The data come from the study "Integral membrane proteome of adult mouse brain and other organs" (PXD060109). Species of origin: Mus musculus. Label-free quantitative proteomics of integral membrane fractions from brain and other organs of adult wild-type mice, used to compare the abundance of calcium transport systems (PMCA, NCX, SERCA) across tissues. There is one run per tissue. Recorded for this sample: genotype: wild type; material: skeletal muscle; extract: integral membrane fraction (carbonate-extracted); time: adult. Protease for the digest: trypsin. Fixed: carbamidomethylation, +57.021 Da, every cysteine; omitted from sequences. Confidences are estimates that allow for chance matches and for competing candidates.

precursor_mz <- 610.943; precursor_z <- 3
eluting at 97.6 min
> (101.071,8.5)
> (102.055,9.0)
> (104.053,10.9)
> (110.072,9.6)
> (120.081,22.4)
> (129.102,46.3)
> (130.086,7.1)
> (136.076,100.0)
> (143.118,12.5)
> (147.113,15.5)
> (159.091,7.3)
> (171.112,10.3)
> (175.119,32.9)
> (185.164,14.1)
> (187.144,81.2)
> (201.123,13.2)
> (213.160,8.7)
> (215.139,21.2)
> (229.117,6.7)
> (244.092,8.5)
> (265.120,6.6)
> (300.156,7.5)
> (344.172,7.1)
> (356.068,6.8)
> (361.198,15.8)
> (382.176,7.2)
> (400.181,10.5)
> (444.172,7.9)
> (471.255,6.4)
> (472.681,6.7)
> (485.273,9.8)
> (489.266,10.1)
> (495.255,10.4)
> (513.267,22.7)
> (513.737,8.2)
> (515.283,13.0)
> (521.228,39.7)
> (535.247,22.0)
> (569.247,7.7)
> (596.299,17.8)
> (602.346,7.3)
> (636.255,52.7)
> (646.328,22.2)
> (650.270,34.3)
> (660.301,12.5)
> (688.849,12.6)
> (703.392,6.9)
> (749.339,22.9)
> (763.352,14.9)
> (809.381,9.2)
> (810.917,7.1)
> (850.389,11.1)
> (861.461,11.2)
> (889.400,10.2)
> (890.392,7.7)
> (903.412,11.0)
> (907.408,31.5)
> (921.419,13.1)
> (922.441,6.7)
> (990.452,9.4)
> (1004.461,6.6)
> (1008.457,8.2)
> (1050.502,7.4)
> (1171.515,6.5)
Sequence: [+27.9949]-KGADIM[+15.9949]YTGTLDCWR, weak
Observed mass: 1829.807 Da
Fragment ions: imm(M) (104.053), a1 (129.102), imm(Y) (136.076), imm(W) (159.091), y1 (175.119), TL-CO internal (187.144), DI-CO internal (201.123), TL internal (215.139), DI internal (229.117), GAD internal (244.092), YT internal (265.120), ADI internal (300.156), y2-NH3 (344.172), y2 (361.198), b4-H2O (382.176), b4 (400.181), a5 (485.273), b5-H2O (495.255), b5 (513.267), y3 (521.228), b6-CH4SO (596.299), y4 (636.255), b6 (660.301), y5 (749.339), y6 (850.389), y7-H2O (889.400), y7 (907.408), y8-H2O (990.452), y8 (1008.457), y9 (1171.515)